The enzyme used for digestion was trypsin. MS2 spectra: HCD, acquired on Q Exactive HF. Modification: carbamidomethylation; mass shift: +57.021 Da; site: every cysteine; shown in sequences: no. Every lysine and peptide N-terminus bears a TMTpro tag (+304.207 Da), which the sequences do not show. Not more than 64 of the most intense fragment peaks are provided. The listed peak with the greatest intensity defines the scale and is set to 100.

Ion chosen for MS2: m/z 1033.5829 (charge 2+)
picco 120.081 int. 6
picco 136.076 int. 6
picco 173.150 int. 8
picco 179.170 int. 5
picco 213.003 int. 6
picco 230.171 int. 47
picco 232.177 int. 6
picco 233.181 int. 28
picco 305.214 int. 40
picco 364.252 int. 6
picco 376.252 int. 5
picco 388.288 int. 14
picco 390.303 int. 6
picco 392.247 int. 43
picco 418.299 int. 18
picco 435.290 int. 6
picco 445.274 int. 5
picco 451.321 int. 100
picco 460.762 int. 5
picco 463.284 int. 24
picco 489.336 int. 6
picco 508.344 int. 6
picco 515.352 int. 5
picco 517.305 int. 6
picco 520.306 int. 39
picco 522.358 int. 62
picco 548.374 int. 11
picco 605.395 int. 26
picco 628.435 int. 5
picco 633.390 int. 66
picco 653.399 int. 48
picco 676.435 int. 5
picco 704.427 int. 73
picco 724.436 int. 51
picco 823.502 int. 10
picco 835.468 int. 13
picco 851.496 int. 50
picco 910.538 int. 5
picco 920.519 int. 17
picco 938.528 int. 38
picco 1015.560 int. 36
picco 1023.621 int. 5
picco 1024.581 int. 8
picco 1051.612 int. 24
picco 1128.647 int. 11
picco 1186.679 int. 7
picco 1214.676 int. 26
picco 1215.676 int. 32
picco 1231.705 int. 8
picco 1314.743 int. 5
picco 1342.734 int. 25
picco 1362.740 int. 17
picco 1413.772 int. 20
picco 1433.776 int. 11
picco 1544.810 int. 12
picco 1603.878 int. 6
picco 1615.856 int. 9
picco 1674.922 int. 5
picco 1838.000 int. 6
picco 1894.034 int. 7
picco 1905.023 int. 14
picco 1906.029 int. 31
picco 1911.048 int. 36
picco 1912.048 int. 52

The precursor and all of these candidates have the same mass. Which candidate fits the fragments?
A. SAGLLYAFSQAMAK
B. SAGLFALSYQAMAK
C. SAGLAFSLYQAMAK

Select C (SAGLAFSLYQAMAK).

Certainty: 99%
Labelled peaks: 451.32 -> y_1; 522.36 -> y_2; 653.40 -> y_3; 724.44 -> y_4; 1015.56 -> y_6; 1128.65 -> y_7; 1215.68 -> y_8; 1362.74 -> y_9; 1433.78 -> y_10; 1603.88 -> y_12; 1674.92 -> y_13; 392.25 -> b_1; 463.28 -> b_2; 520.31 -> b_3; 633.39 -> b_4; 704.43 -> b_5; 851.50 -> b_6; 938.53 -> b_7; 1051.61 -> b_8; 1214.68 -> b_9; 1342.73 -> b_10; 1413.77 -> b_11; 1544.81 -> b_12; 1615.86 -> b_13; 835.47 -> y_5-NH3; 445.27 -> b_2-H2O; 920.52 -> b_7-H2O; 364.25 -> a_1; 435.29 -> a_2; 605.40 -> a_4; 676.44 -> a_5; 823.50 -> a_6; 910.54 -> a_7; 1023.62 -> a_8; 1186.68 -> a_9; 1314.74 -> a_10; 1024.58 -> precursor-H2O^2; 120.08 -> imm F; 136.08 -> imm Y; 305.21 -> tag ion